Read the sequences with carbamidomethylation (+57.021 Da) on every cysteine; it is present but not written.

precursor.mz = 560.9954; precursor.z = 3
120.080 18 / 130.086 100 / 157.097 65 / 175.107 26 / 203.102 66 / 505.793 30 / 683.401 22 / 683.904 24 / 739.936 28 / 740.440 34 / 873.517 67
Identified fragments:
y8	873.517
y9(2+) +H	505.793
y12(2+) +EII	683.401
y13(2+) +I	739.936
b2 +TT	203.102
y1-NH3	130.086
a2	175.107
y12(2+) M+1	683.904
y13(2+) M+1	740.440
Candidates:
1) TTIEIIHGLMAQIIK	strong
Modifications: none; Formula: C76H133N19O21S; Calculated monoisotopic mass: 1679.9644 Da; Intensity explained: 83%; Cleavages seen: 4 of 14; Species: Nezara viridula; Measured neutral mass: 1679.964 Da

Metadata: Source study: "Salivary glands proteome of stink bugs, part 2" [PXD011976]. Species: Nezara viridula. Experimental condition: material: salivary glands; sex and stage: mature female; extract: soluble protein extract, trypsin digest. Digestion: trypsin. Note that the instrument was Q Exactive Plus.